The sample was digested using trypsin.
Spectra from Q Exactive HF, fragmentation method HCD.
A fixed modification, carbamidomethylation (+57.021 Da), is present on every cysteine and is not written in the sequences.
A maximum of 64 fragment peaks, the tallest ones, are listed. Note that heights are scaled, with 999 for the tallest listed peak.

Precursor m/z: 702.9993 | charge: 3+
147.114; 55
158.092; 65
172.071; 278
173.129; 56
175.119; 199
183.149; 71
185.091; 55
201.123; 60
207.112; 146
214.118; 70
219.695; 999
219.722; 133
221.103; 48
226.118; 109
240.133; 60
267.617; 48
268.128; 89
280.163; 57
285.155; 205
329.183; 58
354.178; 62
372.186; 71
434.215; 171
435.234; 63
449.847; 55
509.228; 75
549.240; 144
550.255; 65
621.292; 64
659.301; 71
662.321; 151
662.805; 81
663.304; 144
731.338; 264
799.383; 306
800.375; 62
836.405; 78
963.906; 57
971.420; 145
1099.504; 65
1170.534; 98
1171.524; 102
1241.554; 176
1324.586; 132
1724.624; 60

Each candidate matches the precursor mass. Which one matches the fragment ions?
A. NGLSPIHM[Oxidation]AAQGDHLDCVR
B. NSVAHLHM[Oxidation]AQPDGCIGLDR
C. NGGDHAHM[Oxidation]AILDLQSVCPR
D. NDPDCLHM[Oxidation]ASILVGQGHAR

A, which is NGLSPIHM[Oxidation]AAQGDHLDCVR. Matched ions (b and y): 14 for A, 3 for B, 2 for C and 1 for D.

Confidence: 0.95
Assigned peaks:
158.09,y1-NH3
172.07,b2
173.13,int LS-CO
175.12,y1
185.09,int SP
201.12,int LS
268.13,b3-NH3
285.16,b3
354.18,b4-H2O
372.19,b4
434.22,y3
435.23,int SPIH
549.24,y4
550.26,y9^2
621.29,y11^2
662.32,y5
799.38,y6
971.42,y8
1099.50,y9
1170.53,y10
1241.55,y11